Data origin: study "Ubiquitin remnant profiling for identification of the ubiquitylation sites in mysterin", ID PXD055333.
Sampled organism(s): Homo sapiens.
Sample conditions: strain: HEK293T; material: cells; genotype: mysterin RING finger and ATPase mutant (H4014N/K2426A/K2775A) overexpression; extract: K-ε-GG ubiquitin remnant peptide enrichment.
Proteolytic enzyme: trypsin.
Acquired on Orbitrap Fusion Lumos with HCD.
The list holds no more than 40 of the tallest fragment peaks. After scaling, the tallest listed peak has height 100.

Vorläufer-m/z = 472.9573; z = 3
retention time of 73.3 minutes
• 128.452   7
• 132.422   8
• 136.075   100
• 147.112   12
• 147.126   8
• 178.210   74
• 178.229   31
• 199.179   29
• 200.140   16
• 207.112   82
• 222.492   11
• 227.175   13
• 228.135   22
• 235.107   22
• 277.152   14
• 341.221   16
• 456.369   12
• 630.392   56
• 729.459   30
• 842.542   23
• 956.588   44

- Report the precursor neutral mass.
  1415.850 Da = 3 × (m/z − 1.00728).

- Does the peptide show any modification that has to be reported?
  Yes, the following: a diglycine remnant of ubiquitin on K8.

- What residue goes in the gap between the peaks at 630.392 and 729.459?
  That is a gap of 99.067, so it matches valine (V) (residue mass 99.068).

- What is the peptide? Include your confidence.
  AYILNLVK(gg)QIK (95%)

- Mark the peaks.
  136.075: immonium Y, 147.112: y1+, 199.179: internal IL-CO, 200.140: internal LN-CO, 207.112: a2+, 227.175: internal IL, 228.135: internal LN, 235.107: b2+, 277.152: internal YI, 630.392: y4+, 729.459: y5+, 842.542: y6+, 956.588: y7+

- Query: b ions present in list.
  b2.

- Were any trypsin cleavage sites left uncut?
  Zero missed sites.

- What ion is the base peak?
  The signal at m/z 136.075 corresponds to immonium Y, namely the immonium ion of tyrosine.